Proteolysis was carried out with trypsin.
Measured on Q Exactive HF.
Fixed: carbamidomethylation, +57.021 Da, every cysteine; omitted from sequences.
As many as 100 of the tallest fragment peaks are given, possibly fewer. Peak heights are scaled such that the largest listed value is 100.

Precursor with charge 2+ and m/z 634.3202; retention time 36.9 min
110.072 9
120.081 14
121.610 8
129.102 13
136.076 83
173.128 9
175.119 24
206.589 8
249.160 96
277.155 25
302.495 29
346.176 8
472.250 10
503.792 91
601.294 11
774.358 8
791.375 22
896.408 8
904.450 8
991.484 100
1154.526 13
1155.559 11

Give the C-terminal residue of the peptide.
K, that is, lysine.

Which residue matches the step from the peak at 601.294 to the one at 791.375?
Delta = 190.081; match: tryptophan (W) with oxidation to kynurenine (residue mass 190.074).

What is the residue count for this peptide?
Peptide length = 10 residues.

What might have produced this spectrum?
IYSLW(+3.99)EHSTK
Estimated probability: 90%

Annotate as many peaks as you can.
m/z 110.07: imm. H
m/z 129.10: y1-H2O
m/z 136.08: imm. Y
m/z 249.16: a2
m/z 277.16: b2
m/z 346.18: b3-H2O
m/z 472.25: y4
m/z 601.29: y5
m/z 791.38: y6
m/z 904.45: y7
m/z 991.48: y8

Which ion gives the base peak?
m/z 991.484 is y8: the last 8 residues (SLWEHSTK), charge 1+.

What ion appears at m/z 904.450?
The annotation at m/z 904.450 is y7, which stands for the last 7 residues (LWEHSTK), charge 1+.